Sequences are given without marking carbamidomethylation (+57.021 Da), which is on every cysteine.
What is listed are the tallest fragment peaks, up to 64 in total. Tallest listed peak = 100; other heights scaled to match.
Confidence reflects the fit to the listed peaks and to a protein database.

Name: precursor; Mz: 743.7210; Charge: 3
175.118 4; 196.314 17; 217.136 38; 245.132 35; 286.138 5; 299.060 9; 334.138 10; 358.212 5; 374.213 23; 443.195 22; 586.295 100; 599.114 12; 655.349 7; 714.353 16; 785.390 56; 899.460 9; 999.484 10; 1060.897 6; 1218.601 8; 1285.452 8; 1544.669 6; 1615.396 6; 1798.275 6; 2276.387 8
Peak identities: y(1) = 175.12, a(2) = 217.14, b(2) = 245.13, int. ADV = 286.14, int. FAD = 334.14, b(3) = 358.21, y(3) = 374.21, int. PMVD = 443.20, y(5) = 586.30, int. PMVDVI = 655.35, y(6) = 714.35, y(7) = 785.39, b(8) = 899.46, y(9) = 999.48
Assignment: MLLPMVDVIFADVAQPDQAR, probability 90%
Mods: none | Calculated monoisotopic mass: 2228.1333 Da | Share of listed intensity explained: 79% | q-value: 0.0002 | Taxon: Sordaria macrospora

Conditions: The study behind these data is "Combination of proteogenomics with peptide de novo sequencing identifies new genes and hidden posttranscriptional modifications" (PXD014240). The analysed material came from Sordaria macrospora. Sample details: strain: R19027 (wild type); genotype: wild type; genome: PRJNA391581; material: mycelium; time: 7 days; medium: BMM liquid medium; method: trypsin digestion, pH 8. Proteins were proteolysed with trypsin.